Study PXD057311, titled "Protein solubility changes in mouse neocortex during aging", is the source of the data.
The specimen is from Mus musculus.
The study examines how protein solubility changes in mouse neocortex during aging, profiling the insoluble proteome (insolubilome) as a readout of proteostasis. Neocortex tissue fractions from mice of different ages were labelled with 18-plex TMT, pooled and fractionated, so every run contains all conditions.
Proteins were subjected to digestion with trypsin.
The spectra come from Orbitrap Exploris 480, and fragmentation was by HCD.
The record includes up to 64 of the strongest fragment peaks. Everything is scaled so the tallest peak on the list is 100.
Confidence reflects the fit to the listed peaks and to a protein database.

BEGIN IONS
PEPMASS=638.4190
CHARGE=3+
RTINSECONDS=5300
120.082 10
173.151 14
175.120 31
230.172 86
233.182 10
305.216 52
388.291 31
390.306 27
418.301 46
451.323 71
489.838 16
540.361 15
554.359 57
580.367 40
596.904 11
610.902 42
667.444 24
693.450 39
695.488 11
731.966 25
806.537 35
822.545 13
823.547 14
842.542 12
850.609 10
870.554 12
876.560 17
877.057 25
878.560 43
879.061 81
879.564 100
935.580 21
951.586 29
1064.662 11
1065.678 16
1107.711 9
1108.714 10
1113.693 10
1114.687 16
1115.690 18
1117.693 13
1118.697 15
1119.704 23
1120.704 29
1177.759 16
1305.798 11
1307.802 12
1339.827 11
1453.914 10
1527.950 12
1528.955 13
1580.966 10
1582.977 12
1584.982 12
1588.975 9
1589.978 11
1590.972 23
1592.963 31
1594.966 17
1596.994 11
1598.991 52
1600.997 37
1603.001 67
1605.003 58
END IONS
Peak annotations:
mz,ion
451.323,y1
554.359,b4 2+
305.216,whole tag
418.301,b1
610.902,b5 2+
580.367,y2
693.450,y3
806.537,y4
390.306,a1
731.966,b7 2+
667.444,b6 2+
935.580,y5
489.838,b3 2+
850.609,b2
1108.714,b4 isotope
1107.711,b4
What it could be:
1. [+304.2071]-LK[+304.2071]QELLEK[+304.2071] (0.99)
PTMs: a TMTpro tag on the N-terminus, a TMTpro tag on K2 and a TMTpro tag on K8
Error: +9.0 ppm
Intensity explained: 31%
Bonds covered: 7 of 7
Source protein: FK506-binding protein 15 (Fkbp15, Q6P9Q6)
Protein positions: 575-582
Species: Mus musculus
Neutral mass: 1912.235 Da
Residues whose order the peaks leave open: none